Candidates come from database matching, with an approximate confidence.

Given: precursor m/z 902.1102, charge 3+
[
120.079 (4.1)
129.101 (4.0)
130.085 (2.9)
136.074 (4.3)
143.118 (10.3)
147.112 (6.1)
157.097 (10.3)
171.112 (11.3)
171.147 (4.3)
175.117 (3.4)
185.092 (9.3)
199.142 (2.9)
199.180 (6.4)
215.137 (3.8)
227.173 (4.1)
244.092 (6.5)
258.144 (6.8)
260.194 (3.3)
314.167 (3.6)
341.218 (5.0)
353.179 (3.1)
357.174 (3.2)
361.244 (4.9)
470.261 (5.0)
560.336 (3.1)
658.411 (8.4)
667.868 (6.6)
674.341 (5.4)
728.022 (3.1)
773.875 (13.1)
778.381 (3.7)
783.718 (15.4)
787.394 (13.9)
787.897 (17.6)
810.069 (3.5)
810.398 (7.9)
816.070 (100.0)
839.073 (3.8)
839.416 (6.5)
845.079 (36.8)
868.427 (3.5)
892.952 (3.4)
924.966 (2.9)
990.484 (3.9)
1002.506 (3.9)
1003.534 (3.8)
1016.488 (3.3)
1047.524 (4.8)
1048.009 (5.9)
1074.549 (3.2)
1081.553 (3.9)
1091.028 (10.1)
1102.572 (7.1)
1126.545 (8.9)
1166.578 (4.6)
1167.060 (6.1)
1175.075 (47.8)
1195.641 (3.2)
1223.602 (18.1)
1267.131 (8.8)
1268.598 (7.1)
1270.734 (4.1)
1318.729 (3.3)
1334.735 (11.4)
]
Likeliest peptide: AVSPPASNMLKMEWSREVTTNAQR via the M+1 peak
ID confidence: 90%
Elemental formula: C114H187N35O37S2
Bond coverage: 12 of 23
Protein: Cysteine-rich secretory protein 2 (CRISP2, P16562)
Order not fixed by the main ion series: A1-V2, K11-E13, W14-S15, R16-Q23
Labelled peaks: 143.12: a2, 171.11: b2, 175.12: y1, 258.14: b3, 353.18: internal SPPA, 674.34: y11++, 816.07: y21+++, 845.08: y22+++, 868.43: y14++, 924.97: y15++, 990.48: y16++, 1047.52: y17++, 1074.55: y9, 1091.03: y18++, 1126.55: y19++, 1166.58: y20-NH3++, 1175.08: y20++, 1223.60: y21++, 1267.13: y22++

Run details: This one is from Homo sapiens. The digestion used trypsin. The fragmentation method was HCD.